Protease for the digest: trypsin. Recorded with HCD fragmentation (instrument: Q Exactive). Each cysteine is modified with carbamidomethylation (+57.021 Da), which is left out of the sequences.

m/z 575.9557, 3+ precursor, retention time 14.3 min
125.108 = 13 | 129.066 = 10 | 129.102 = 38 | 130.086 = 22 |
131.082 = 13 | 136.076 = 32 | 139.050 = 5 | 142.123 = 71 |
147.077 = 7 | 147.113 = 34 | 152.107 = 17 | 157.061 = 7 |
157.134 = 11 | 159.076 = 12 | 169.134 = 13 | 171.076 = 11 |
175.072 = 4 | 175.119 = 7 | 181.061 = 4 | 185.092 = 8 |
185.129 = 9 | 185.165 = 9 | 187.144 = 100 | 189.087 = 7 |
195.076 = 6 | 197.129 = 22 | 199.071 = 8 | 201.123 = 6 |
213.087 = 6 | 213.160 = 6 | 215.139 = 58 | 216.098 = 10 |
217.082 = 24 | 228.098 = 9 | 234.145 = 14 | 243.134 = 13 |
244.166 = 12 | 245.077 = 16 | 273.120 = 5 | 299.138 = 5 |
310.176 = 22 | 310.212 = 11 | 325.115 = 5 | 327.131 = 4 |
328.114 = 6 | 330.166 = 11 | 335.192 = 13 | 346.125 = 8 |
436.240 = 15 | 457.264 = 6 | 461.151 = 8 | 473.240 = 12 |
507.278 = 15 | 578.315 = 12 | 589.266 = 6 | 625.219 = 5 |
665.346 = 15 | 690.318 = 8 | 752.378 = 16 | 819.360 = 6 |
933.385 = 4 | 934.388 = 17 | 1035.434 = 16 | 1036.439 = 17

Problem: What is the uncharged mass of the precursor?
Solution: Subtract 1.00728 from the m/z and multiply the result by 3: 1724.845 Da.

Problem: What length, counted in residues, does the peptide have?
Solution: Residues: 18.

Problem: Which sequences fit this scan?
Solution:
1. LTLESQGSSASSAATTSK [high, 99%]

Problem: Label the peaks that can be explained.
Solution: 187.144 a2, 215.139 b2, 129.102 y1-H2O, 147.113 y1, 197.129 b2-H2O, 130.086 y1-NH3, 752.378 y8, 436.240 y4, 665.346 y7, 507.278 y5, 234.145 y2, 335.192 y3, 578.315 y6, 330.166 internal LES, 310.212 b3-H2O, 457.264 b4, 273.120 internal SQG

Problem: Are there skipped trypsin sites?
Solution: None present.

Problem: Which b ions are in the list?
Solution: b2 and b4.